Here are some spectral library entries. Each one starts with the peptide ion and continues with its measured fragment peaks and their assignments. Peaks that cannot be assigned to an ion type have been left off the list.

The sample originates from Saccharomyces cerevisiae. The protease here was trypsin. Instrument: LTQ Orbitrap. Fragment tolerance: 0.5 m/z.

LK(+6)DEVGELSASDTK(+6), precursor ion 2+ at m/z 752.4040
1) (248.2 17) "b2"
2) (363.2 8) "b3"
3) (474.3 2) "b4-H2O"
4) (492.4 4) "b4"
5) (563.4 2) "a5"
6) (573.4 9) "b5-H2O"
7) (591.5 21) "b5"
8) (648.5 5) "b6"
9) (649.4 2) "b6 M+1"
10) (727.4 22) "y7"
11) (728.4 6) "y7 M+1"
12) (743.6 38) "precursor-H2O++"
13) (777.5 9) "b7"
14) (856.5 10) "y8"
15) (857.7 3) "y8 M+1"
16) (896.5 19) "y9-NH3"
17) (897.5 3) "y9-NH3 M+1"
18) (913.5 74) "y9"
19) (914.6 15) "y9 M+1"
20) (995.5 2) "y10-NH3"
21) (1012.5 31) "y10"
22) (1013.6 5) "y10 M+1"
23) (1123.6 5) "y11-H2O"
24) (1141.7 25) "y11"
25) (1142.7 5) "y11 M+1"
26) (1256.7 100) "y12"
27) (1257.7 30) "y12 M+1"
Chance of being right: 0.99